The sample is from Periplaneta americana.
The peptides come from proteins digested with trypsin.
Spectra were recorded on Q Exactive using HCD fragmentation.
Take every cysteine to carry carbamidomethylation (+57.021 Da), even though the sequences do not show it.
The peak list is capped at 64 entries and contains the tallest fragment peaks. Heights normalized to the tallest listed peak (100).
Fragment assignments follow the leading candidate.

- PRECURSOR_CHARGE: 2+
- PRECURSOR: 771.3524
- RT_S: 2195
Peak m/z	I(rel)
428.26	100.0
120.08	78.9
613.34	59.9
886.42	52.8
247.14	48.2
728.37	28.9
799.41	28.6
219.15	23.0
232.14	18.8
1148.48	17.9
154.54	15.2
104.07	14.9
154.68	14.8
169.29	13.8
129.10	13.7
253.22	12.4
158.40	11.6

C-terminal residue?
Arginine, i.e. R.

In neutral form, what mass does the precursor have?
The m/z less the proton mass (1.00728), all multiplied by 2, is 1540.690 Da.

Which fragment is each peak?
mz,ion
428.26,y4
120.08,imm F
613.34,y6
886.42,y9
247.14,b2
728.37,y7
799.41,y8
219.15,a2
232.14,y2
1148.48,y11

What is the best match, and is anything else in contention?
{"VFFDM[Oxidation]SADGQPVGR": "90%"}

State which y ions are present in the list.
y2, y4, y6, y7, y8, y9 and y11.